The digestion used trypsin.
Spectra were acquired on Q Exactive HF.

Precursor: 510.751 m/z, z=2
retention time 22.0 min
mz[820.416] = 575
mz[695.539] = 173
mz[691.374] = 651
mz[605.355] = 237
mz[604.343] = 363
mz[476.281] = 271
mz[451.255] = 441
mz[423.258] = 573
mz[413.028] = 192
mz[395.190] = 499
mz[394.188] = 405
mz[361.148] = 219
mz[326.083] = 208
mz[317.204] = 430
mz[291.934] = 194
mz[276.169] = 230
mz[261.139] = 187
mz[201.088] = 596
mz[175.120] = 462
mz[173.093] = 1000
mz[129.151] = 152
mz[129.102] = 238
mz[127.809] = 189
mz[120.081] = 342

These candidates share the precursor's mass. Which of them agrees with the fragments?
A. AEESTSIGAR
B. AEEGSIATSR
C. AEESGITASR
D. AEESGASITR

D fits best. Matching b and y ions: 5 for A, 4 for B, 5 for C and 7 for D.

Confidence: high, 99%
Ion assignments:
| m/z | ion |
|---|---|
| 173.093 | a2 |
| 691.374 | y7 |
| 201.088 | b2 |
| 820.416 | y8 |
| 175.120 | y1 |
| 604.343 | y6 |
| 476.281 | y4 |
| 276.169 | y2 |